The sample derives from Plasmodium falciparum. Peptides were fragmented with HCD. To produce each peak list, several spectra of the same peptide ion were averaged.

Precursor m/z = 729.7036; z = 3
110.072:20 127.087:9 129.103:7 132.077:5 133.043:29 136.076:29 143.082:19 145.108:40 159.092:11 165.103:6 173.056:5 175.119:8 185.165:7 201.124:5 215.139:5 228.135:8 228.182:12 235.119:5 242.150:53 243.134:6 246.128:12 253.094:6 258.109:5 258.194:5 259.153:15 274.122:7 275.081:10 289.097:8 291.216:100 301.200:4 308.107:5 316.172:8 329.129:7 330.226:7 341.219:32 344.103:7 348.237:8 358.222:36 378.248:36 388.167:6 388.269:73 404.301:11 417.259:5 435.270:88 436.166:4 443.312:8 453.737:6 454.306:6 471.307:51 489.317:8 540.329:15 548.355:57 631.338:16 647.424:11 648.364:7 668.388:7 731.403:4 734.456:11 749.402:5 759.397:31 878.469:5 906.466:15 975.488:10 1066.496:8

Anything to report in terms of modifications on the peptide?
Yes; an iTRAQ 4-plex tag on the N-terminus, carbamidomethylation on C4, carbamidomethylation on C7, carbamidomethylation on C10 and an iTRAQ 4-plex tag on K16.

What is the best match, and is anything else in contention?
1) (itraq4)-NVLC(cam)QFC(cam)INC(cam)SVIGSK(itraq4) 0.99

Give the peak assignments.
133.04: imm C(cam); 145.11: cleaved tag; 228.14: int IN; 246.13: int LC(cam)-28; 259.15: b1; 274.12: int LC(cam); 275.08: int NC(cam); 289.10: int C(cam)Q; 291.22: y1; 308.11: int FC(cam); 330.23: a2; 358.22: b2; 378.25: y2; 388.17: int C(cam)IN; 417.26: y3-18; 435.27: y3; 436.17: int C(cam)QF; 443.31: a3; 471.31: b3; 548.36: y4; 631.34: b4; 647.42: y5; 731.40: a5; 734.46: y6; 759.40: b5; 878.47: a6; 906.47: b6; 1066.50: b7

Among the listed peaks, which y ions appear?
y1, y2, y3, y4, y5 and y6.